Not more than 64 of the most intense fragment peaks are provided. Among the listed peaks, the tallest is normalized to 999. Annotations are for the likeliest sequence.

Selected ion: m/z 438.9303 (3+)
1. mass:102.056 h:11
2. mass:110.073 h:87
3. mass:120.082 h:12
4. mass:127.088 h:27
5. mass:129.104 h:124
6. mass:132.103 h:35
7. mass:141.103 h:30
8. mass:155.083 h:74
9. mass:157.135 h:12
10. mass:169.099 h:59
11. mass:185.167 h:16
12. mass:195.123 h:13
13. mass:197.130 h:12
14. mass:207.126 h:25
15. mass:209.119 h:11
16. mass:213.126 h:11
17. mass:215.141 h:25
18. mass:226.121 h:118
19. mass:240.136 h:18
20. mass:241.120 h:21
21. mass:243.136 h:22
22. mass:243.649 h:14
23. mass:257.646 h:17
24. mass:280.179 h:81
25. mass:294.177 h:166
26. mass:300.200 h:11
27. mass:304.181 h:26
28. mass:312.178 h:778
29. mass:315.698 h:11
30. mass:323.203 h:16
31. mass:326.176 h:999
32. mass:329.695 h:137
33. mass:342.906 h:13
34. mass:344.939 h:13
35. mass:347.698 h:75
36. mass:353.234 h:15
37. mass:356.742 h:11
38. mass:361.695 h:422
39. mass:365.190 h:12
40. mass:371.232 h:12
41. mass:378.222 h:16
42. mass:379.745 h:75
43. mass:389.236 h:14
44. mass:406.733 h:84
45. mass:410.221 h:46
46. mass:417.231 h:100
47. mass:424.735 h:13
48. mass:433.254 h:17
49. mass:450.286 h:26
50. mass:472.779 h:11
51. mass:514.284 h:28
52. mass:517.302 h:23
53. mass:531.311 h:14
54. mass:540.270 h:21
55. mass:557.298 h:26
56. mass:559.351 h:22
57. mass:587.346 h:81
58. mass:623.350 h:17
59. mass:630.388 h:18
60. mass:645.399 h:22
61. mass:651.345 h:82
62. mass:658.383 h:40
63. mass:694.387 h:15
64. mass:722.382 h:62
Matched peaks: {"y1": 132.103, "y4": 517.302, "y5": 645.399, "y5²⁺": 323.203, "y6²⁺": 379.745, "y8²⁺": 472.779, "b3": 371.232, "b5": 557.298, "y2-H2O": 243.136, "b2-H2O": 240.136, "b2-NH3": 241.120, "b4-NH3²⁺": 213.126, "b5-NH3": 540.270, "precursor-NH3³⁺": 433.254, "imm. E": 102.056}
Plausible peptides:
  KEIADLKKQEL (0.90)
Chemical formula: C58H103N15O19
Calculated monoisotopic mass: 1313.7555 Da
Mass error: +10.3 ppm
Share of listed intensity explained: 8%
Taxon: Homo sapiens
Measured neutral mass: 1313.769 Da

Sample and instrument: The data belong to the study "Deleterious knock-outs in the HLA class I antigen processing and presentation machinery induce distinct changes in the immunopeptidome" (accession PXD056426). The sample analysed here came from Homo sapiens. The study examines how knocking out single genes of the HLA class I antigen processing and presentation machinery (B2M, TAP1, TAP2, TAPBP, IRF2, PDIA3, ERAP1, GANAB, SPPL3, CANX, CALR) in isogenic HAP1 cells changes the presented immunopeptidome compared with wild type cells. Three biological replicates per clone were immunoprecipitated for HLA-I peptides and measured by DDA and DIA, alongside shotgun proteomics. The sample: strain: HAP1; material: cultured cells; extract: HLA class I immunopeptides (W6/32 immunoprecipitation). Protease treatment was omitted before the peptides were measured. The instrument was Q Exactive HF, and the fragmentation method was HCD.